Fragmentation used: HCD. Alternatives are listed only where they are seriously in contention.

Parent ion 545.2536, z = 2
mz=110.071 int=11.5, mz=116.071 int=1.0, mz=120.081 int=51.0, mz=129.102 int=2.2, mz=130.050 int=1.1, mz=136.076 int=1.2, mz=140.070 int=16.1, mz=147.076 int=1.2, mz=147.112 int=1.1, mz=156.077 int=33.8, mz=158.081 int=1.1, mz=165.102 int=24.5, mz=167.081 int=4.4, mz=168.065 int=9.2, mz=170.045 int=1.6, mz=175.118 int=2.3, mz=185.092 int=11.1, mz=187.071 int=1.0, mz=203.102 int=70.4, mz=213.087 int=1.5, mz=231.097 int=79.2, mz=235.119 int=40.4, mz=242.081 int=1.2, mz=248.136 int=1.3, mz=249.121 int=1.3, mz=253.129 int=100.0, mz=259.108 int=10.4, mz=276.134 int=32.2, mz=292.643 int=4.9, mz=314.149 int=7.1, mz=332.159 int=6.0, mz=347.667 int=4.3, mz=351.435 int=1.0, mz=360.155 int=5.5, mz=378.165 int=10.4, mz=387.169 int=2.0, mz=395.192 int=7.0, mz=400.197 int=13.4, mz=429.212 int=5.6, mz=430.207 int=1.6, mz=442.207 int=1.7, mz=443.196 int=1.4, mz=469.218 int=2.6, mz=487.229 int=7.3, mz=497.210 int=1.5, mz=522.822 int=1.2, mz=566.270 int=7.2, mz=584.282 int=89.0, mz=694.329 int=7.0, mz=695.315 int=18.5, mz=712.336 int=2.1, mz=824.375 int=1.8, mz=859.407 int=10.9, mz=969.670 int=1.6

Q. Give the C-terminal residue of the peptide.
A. Histidine (H)

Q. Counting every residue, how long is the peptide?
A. It contains 9 residues.

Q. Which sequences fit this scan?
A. TEFQPSFPH
Match probability: 0.99

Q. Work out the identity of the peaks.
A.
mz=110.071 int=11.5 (imm(H)), mz=116.071 int=1.0 (none), mz=120.081 int=51.0 (imm(F)), mz=129.102 int=2.2 (none), mz=130.050 int=1.1 (none), mz=136.076 int=1.2 (none), mz=140.070 int=16.1 (none), mz=147.076 int=1.2 (none), mz=147.112 int=1.1 (none), mz=156.077 int=33.8 (y1), mz=158.081 int=1.1 (none), mz=165.102 int=24.5 (none), mz=167.081 int=4.4 (PS-18 internal), mz=168.065 int=9.2 (none), mz=170.045 int=1.6 (none), mz=175.118 int=2.3 (none), mz=185.092 int=11.1 (PS internal), mz=187.071 int=1.0 (none), mz=203.102 int=70.4 (a2), mz=213.087 int=1.5 (b2-18), mz=231.097 int=79.2 (b2), mz=235.119 int=40.4 (y2-18), mz=242.081 int=1.2 (none), mz=248.136 int=1.3 (none), mz=249.121 int=1.3 (none), mz=253.129 int=100.0 (y2), mz=259.108 int=10.4 (none), mz=276.134 int=32.2 (FQ internal), mz=292.643 int=4.9 (y5(2+)), mz=314.149 int=7.1 (PSF-18 internal), mz=332.159 int=6.0 (PSF internal), mz=347.667 int=4.3 (y6-18(2+)), mz=351.435 int=1.0 (none), mz=360.155 int=5.5 (b3-18), mz=378.165 int=10.4 (b3), mz=387.169 int=2.0 (none), mz=395.192 int=7.0 (none), mz=400.197 int=13.4 (y3), mz=429.212 int=5.6 (PSFP internal), mz=430.207 int=1.6 (y7(2+)), mz=442.207 int=1.7 (none), mz=443.196 int=1.4 (none), mz=469.218 int=2.6 (y4-18), mz=487.229 int=7.3 (y4), mz=497.210 int=1.5 (none), mz=522.822 int=1.2 (none), mz=566.270 int=7.2 (y5-18), mz=584.282 int=89.0 (y5), mz=694.329 int=7.0 (y6-18), mz=695.315 int=18.5 (y6-17), mz=712.336 int=2.1 (y6), mz=824.375 int=1.8 (none), mz=859.407 int=10.9 (y7), mz=969.670 int=1.6 (none)

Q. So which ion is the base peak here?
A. m/z: 253.129 | Ion: y2 | Description: the last 2 residues (PH), charge 1+

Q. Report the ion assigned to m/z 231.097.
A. Ion b2 is the peak at m/z 231.097: the first 2 residues (TE), charge 1+.